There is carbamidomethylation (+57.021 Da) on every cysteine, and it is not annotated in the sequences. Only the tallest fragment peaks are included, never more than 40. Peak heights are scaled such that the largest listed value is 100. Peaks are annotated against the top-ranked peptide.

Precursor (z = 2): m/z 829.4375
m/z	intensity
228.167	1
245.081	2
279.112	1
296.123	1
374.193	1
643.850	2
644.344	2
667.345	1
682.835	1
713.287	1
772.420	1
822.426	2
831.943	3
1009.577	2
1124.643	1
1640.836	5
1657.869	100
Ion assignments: y9 (1009.577); y11++ +YN (643.850); y14++ +SGL (772.420); precursor (1657.869)
Matches:
1. NSGLYNPIRNPEGVK [uncertain, 60%]
Neutral mass: 1656.860 Da

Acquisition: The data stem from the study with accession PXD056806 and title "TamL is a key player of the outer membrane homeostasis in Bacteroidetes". The origin of the sample is Flavobacterium johnsoniae. Protein digestion was performed with trypsin. The instrument used was timsTOF Pro.